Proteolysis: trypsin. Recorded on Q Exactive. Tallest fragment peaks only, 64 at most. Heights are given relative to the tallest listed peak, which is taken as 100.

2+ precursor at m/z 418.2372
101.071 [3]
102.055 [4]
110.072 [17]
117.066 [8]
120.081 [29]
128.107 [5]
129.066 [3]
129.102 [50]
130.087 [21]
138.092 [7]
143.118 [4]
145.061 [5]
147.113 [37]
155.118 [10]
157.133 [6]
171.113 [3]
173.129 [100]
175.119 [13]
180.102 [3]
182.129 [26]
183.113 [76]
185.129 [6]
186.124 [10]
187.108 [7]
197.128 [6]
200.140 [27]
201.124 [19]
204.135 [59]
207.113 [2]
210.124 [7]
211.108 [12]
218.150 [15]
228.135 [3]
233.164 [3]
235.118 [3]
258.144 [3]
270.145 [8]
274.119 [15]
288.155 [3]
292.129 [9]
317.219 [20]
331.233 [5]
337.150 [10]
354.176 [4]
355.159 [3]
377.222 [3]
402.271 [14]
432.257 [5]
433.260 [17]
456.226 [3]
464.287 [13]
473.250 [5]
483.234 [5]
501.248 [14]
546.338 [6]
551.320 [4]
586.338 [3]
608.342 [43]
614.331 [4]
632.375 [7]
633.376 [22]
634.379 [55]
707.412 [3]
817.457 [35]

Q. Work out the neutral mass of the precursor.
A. 834.460 Da, where the mass equals 2 times (m/z − 1.00728).

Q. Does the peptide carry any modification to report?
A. Nope.

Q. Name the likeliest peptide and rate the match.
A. QVGSFLGK
ID confidence: 0.99
Also possible: none found

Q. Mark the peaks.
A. 147.113 y1, 204.135 y2, 317.219 y3, 464.287 y4, 551.320 y5, 608.342 y6, 707.412 y7, 228.135 b2, 129.102 y1-18, 130.087 y1-17, 186.124 y2-18, 187.108 y2-17, 210.124 b2-18, 211.108 b2-17, 354.176 b4-18, 355.159 b4-17, 501.248 b5-18, 614.331 b6-18, 101.071 a1, 200.140 a2, 274.119 internal-GSF-18, 292.129 internal-GSF, 120.081 Imm-F

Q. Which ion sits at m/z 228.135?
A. It is b2 at m/z 228.135: the first 2 residues (QV), charge 1+.

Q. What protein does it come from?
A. Probable metallo-hydrolase YhfI (yhfI, O07607), residues 76 to 83.

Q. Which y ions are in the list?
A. y1, y2, y3, y4, y5, y6 and y7.